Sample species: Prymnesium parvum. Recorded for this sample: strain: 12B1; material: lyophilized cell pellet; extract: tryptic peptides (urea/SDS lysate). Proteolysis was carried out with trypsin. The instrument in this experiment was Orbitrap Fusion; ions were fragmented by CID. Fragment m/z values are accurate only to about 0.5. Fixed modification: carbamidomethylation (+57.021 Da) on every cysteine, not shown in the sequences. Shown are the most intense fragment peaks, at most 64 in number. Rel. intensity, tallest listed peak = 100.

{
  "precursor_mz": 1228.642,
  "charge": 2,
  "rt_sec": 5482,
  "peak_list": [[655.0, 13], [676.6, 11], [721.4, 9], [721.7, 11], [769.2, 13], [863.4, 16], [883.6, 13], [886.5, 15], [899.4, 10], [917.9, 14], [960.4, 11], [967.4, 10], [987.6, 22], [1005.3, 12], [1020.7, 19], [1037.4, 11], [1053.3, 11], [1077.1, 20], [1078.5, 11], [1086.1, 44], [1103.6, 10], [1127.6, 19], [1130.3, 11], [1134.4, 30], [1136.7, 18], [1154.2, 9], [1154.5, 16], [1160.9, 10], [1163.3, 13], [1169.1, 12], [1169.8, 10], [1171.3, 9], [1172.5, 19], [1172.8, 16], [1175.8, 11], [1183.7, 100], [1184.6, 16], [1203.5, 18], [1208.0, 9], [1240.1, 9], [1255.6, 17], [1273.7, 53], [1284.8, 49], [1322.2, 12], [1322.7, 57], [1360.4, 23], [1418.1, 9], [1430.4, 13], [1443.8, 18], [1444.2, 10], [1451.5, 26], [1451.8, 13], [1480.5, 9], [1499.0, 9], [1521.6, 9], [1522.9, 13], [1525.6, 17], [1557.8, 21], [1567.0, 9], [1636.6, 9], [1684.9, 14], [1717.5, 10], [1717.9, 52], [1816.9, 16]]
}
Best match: IATPVGTVCCITPVTNPTATAIAK (90%)
Mods: only the fixed ones
Calculated mass: 2455.2815 Da
Explained intensity: 44%
Bond coverage: 10 of 23
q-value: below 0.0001
Residues the ladder does not order: I1-A2, P4-T7, C10-I11, P13-V14, P17-K24
Fragment ions: 721.4 [b8-H2O]; 886.5 [y9]; 899.4 [b9]; 987.6 [y10]; 1086.1 [y21++]; 1136.7 [y22++]; 1154.5 [b11-H2O]; 1172.5 [b11 or y23++]; 1183.7 [y12]; 1184.6 [y12 isotope]; 1255.6 [b12-H2O]; 1273.7 [b12]; 1284.8 [y13]; 1451.8 [b14-H2O]; 1557.8 [y15]; 1684.9 [b16]; 1717.9 [y16]; 1816.9 [y17]